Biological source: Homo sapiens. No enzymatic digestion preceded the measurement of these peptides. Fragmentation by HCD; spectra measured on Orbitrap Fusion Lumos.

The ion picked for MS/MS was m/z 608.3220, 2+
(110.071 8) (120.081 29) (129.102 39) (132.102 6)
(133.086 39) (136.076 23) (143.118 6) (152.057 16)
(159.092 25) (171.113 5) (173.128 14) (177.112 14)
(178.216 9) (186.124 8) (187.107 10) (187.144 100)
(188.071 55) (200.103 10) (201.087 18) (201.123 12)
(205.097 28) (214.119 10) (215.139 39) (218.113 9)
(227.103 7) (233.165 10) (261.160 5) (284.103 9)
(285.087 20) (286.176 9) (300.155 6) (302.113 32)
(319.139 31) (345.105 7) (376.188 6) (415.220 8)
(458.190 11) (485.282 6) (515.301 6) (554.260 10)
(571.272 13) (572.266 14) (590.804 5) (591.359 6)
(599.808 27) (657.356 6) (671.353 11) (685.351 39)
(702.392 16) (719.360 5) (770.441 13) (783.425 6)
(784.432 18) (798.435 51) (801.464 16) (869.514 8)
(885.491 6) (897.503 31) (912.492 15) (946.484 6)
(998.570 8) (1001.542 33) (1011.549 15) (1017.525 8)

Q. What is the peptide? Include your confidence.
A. KVNDDIIVNW [0.99]

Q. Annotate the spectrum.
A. y1 at 205.10; y2 at 319.14; b5 at 572.27; b6 at 685.35; b7 at 798.44; b8 at 897.50; b9 at 1011.55; y2-NH3 at 302.11; b5-H2O at 554.26; a6 at 657.36; a7 at 770.44; a8 at 869.51; precursor-NH3(2+) at 599.81; internal-NDD at 345.11; internal-NDDI at 458.19; immonium W at 159.09